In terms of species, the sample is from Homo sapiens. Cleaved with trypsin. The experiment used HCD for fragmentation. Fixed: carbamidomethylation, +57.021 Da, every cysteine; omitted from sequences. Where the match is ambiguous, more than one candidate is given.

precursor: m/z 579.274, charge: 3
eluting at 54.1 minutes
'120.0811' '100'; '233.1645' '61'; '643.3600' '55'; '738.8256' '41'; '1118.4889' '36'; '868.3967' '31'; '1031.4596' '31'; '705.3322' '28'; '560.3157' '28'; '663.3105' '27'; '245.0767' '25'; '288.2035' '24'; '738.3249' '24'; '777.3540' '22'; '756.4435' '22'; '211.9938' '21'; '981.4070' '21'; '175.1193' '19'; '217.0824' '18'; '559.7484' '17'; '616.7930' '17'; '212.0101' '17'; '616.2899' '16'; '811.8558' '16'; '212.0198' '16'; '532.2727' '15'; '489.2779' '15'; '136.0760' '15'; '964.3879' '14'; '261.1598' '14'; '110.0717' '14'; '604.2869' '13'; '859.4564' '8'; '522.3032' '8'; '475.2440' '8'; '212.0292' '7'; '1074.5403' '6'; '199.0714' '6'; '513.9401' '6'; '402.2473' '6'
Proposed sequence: LFN(deam)ELSYYTEHYR 99%
Formula: C81H110N18O25 | Share of listed intensity explained: 61% | Bonds covered: 10 of 12 | Protein: RB-associated KRAB zinc finger protein (RBAK, Q9NYW8) | Observed mass: 1734.800 Da
Peak assignments:
'120.0811' '100' (F immonium); '233.1645' '61' (a2); '643.3600' '55' (unknown); '738.8256' '41' (y11(2+) 13C); '1118.4889' '36' (y8); '868.3967' '31' (b7); '1031.4596' '31' (b8); '705.3322' '28' (b6); '560.3157' '28' (unknown); '663.3105' '27' (unknown); '245.0767' '25' (internal N(deam)E); '288.2035' '24' (unknown); '738.3249' '24' (y11(2+)); '777.3540' '22' (unknown); '756.4435' '22' (unknown); '211.9938' '21' (unknown); '981.4070' '21' (unknown); '175.1193' '19' (y1); '217.0824' '18' (internal N(deam)E-CO); '559.7484' '17' (y8(2+)); '616.7930' '17' (y9(2+) 13C); '212.0101' '17' (unknown); '616.2899' '16' (y9(2+)); '811.8558' '16' (y12(2+)); '212.0198' '16' (unknown); '532.2727' '15' (unknown); '489.2779' '15' (unknown); '136.0760' '15' (Y immonium); '964.3879' '14' (unknown); '261.1598' '14' (b2); '110.0717' '14' (H immonium); '604.2869' '13' (y4); '859.4564' '8' (unknown); '522.3032' '8' (unknown); '475.2440' '8' (y3); '212.0292' '7' (unknown); '1074.5403' '6' (unknown); '199.0714' '6' (unknown); '513.9401' '6' (unknown); '402.2473' '6' (unknown)